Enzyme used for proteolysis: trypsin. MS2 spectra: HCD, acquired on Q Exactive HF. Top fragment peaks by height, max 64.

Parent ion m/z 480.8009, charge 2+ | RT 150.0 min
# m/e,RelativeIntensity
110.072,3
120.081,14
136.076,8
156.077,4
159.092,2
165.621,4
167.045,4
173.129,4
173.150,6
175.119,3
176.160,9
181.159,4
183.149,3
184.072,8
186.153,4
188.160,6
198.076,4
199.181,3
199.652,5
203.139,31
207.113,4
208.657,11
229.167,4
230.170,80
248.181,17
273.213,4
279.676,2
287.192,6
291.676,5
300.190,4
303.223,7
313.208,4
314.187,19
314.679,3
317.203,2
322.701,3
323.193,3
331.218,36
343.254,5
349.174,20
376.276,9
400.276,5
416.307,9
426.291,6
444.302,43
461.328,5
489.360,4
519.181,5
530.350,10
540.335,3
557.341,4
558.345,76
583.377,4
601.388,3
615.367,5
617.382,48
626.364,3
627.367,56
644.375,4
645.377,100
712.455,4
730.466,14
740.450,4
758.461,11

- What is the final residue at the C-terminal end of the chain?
  A, that is, alanine.

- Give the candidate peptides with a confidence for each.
  [TMT6plex]-TINSLIA, 90%

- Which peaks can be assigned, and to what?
  y2 at 203.139 | cleaved tag at 230.170 | a1 at 303.223 | b1 at 331.218 | a2 at 416.307 | b2-H2O at 426.291 | b2 at 444.302 | a3 at 530.350 | b3-H2O at 540.335 | b3 at 558.345 | a4 at 617.382 | b4-H2O at 627.367 | b4 at 645.377 | a5 at 730.466 | b5-H2O at 740.450 | b5 at 758.461